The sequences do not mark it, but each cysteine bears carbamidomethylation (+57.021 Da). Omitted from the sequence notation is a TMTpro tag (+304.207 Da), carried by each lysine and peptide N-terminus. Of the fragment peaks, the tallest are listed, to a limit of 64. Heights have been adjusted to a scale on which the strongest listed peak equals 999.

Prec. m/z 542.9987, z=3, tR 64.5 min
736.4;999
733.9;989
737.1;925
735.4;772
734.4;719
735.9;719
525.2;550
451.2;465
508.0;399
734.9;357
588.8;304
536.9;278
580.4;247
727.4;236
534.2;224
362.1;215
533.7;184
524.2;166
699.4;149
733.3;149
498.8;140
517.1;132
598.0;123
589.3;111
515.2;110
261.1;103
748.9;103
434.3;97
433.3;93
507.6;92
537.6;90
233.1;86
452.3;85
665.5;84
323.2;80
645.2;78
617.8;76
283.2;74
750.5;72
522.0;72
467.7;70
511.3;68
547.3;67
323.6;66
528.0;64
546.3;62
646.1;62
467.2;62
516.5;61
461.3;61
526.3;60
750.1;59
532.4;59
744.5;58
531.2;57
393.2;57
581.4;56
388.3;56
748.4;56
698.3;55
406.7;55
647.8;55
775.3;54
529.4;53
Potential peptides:
1. RPSLAAFEK (confidence 0.95)
Formula: C62[13C]14H125N15[15N]4O19
Calculated mass: 1625.9750 Da
Explained intensity: 15%
Peak identities:
433.3 a1 or y1-18
434.3 y1-17
451.2 y1
452.3 y1 13C
461.3 b1
524.2 b7^2+
580.4 y2
581.4 y2 13C
588.8 b8^2+
727.4 y3

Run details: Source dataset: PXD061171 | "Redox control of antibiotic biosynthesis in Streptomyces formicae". The sample originates from Streptomyces formicae. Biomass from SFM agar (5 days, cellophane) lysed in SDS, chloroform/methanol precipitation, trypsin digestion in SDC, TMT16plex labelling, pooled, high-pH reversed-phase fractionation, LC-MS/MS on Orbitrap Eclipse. Sample conditions: material: whole-cell biomass; medium: SFM agar; time: 5 days growth. Peptides were generated by digestion with trypsin. The measurements used Orbitrap Eclipse as the mass spectrometer and CID for fragmentation. Fragment masses are of low resolution, good to about 0.5 m/z.